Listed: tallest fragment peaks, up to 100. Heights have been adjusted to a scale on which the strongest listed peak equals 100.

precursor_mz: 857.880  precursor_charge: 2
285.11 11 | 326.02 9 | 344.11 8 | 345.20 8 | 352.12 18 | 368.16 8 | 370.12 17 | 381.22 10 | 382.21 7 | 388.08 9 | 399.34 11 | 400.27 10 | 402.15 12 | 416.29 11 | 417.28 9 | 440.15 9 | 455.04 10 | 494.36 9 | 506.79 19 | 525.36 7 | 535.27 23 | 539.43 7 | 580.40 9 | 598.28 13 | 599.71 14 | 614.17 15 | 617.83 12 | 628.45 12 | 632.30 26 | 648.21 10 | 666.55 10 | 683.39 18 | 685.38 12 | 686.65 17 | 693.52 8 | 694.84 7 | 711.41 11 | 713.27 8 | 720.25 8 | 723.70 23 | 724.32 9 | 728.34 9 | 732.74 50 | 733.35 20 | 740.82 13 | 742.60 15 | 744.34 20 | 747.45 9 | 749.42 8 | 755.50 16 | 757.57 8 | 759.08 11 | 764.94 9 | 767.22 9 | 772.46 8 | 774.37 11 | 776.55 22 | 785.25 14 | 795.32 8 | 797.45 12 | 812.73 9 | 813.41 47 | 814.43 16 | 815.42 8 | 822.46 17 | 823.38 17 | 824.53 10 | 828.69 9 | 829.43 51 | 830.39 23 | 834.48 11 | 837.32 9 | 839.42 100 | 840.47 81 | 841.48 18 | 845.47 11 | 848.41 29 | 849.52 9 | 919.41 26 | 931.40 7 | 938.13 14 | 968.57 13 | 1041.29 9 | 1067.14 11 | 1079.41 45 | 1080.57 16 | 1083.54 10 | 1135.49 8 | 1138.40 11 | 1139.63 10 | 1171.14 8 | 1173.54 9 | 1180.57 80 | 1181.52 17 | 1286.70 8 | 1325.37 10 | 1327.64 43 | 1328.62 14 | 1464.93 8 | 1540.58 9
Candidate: YSHFTC[Carbamidomethyl]ATDTENIR
Estimated probability: 0.99
Other candidates: n/a
Theoretical neutral mass: 1713.7417 Da; Bond coverage: 11 of 13; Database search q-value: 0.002; Order not shown by the fragments: T10-E11, N12-I13
Interpreted peaks: b3-H2O = 370.12, b3 = 388.08, y3 = 402.15, b4 = 535.27, y5 = 632.30, y12²⁺ = 732.74, y6 = 747.45, y13²⁺ = 776.55, y7 = 848.41, y7 13C = 849.52, y8 = 919.41, y9 = 1079.41, y9 13C = 1080.57, b9 = 1083.54, y10 = 1180.57, y10 13C = 1181.52, y11 = 1327.64, y11 13C = 1328.62, b13 = 1540.58

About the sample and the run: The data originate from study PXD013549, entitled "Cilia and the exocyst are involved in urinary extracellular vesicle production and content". organism=Canis lupus familiaris. Recorded for this sample: strain: MDCK; material: extracellular vesicles from conditioned medium; medium: MEM with 5% exosome-depleted FBS; extract: ultracentrifugation pellet, tryptic digest. Digestion of the proteins employed trypsin. The mass spectrometer was LTQ Orbitrap Elite. Fragments were measured at unit resolution, so match them within 0.5 m/z.